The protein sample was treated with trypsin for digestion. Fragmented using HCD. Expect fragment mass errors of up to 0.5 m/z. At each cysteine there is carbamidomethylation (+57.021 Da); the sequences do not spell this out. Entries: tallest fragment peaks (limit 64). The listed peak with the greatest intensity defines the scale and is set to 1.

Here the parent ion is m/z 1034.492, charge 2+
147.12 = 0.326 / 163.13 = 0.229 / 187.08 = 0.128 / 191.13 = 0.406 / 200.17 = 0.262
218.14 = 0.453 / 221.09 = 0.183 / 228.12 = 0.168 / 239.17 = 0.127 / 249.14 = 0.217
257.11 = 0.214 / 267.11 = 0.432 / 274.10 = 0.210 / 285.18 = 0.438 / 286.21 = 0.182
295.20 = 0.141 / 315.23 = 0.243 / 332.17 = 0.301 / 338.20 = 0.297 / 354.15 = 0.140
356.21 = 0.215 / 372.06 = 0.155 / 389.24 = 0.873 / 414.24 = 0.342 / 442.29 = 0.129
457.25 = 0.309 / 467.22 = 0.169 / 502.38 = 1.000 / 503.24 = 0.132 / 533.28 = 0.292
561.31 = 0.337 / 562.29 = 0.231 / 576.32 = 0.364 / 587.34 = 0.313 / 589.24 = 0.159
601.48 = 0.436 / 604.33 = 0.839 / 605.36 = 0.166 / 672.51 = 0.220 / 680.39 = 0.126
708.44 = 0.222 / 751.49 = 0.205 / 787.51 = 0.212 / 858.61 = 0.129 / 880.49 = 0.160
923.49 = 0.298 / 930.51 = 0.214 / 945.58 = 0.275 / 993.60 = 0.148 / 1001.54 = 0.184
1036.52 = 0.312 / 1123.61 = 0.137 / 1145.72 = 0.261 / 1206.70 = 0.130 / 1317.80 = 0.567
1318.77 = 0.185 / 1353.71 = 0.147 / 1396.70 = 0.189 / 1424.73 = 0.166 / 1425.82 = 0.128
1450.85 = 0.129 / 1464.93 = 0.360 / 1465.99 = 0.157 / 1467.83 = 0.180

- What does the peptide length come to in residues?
  19 residues long.

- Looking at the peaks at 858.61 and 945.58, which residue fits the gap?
  Observed difference: 86.97. Matching residue: serine (S). Residue mass: 87.03.

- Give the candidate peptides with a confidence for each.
  * [Carbamyl]-FFEHFGDLSSADAVLGNAK | highly likely, 85%

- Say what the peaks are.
  502.38 -> y5, 389.24 -> y4, 604.33 -> b4, 1317.80 -> y14, 218.14 -> y2, 601.48 -> y6, 191.13 -> b1, 576.32 -> a4, 1464.93 -> y15, 147.12 -> y1, 1036.52 -> b8, 332.17 -> y3, 923.49 -> b7, 338.20 -> b2, 945.58 -> y10, 200.17 -> y2-H2O, 1145.72 -> y12, 315.23 -> y3-NH3, 163.13 -> a1, 672.51 -> y7, 787.51 -> y8, 751.49 -> b5, 1396.70 -> b12, 1318.77 -> y14 isotope, 1467.83 -> b13, 467.22 -> b3, 605.36 -> b4 isotope, 1465.99 -> y15 isotope, 1123.61 -> b9, 503.24 -> y5 isotope, 858.61 -> y9

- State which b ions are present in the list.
  b1, b2, b3, b4, b5, b7, b8, b9, b12 and b13.

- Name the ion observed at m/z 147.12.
  Assignment for m/z 147.12: y1, i.e. the last residue (K), charge 1+.

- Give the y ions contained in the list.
  y1, y2, y3, y4, y5, y6, y7, y8, y9, y10, y12, y14 and y15.